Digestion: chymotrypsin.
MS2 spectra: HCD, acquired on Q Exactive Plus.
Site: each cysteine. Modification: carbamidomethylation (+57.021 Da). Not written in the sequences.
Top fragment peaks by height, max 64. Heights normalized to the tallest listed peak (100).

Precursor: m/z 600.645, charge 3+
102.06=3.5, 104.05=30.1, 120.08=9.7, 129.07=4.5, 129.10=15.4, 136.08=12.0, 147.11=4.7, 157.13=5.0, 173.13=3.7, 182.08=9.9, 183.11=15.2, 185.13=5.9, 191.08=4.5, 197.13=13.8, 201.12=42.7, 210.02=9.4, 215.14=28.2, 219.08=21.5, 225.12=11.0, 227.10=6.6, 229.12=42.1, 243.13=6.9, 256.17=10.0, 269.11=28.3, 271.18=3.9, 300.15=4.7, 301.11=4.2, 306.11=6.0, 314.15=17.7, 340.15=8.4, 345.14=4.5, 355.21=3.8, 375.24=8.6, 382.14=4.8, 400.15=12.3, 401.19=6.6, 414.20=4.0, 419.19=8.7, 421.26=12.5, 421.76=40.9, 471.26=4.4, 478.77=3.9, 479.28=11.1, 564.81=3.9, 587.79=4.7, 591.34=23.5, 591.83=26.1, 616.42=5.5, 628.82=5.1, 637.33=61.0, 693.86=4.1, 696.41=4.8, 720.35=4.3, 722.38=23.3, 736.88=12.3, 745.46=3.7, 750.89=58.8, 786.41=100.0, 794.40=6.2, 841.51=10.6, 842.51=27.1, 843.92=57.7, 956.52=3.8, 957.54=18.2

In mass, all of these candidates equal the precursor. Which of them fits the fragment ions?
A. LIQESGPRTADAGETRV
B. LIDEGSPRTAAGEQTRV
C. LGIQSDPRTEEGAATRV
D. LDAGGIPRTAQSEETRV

Choose D, LDAGGIPRTAQSEETRV. Tally of matched b and y ions: 2 for A, 2 for B, 2 for C and 11 for D.

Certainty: secure, 99%
Ion assignments: imm E = 102.06 | internal AG = 129.07 | a2 = 201.12 | b2 = 229.12 | b3 = 300.15 | internal DAGG = 301.11 | internal PRT = 355.21 | y3 = 375.24 | b5 = 414.20 | y11-NH3^2 = 628.82 | y11^2 = 637.33 | y12^2 = 693.86 | y6 = 720.35 | y13^2 = 722.38 | y14^2 = 750.89 | y15^2 = 786.41 | y16^2 = 843.92